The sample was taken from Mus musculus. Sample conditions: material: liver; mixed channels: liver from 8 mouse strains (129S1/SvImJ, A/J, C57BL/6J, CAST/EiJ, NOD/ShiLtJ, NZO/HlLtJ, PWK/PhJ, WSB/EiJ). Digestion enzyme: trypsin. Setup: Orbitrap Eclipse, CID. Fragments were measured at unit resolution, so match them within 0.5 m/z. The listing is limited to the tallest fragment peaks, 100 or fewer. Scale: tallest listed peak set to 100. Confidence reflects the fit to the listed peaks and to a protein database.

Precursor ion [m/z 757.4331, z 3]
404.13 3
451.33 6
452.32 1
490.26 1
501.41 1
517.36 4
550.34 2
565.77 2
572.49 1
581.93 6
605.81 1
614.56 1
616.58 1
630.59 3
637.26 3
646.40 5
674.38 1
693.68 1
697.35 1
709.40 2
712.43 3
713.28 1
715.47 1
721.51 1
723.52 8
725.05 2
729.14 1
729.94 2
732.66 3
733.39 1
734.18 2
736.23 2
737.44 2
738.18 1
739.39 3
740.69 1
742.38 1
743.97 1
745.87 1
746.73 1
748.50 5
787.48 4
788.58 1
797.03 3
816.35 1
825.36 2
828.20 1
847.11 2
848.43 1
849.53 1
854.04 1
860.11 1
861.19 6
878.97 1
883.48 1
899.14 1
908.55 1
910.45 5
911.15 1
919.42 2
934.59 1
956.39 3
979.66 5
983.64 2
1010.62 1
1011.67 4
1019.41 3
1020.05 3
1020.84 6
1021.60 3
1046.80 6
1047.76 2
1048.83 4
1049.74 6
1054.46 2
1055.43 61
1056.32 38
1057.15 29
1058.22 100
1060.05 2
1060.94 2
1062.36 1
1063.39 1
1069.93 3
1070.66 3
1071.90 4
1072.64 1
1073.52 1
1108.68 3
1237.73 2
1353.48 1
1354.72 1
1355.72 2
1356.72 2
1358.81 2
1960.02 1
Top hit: (+304.21)-K(+304.21)LEEEGEQFVK(+304.21) and a sodium ion in place of a proton (+21.982 Da), position not fixed by the fragments
Conf.: 0.40
Precursor neutral mass: 2269.277 Da
Marked peaks: {"y1": 451.33, "y1 M+1": 452.32, "y2": 550.34, "y7 2+": 581.93, "b5 2+": 630.59, "y8 2+": 646.40, "b7 2+": 723.52, "b8 2+": 787.48, "b9 2+": 861.19, "b10 2+": 910.45, "b3": 979.66, "y6": 1011.67, "b4": 1108.68}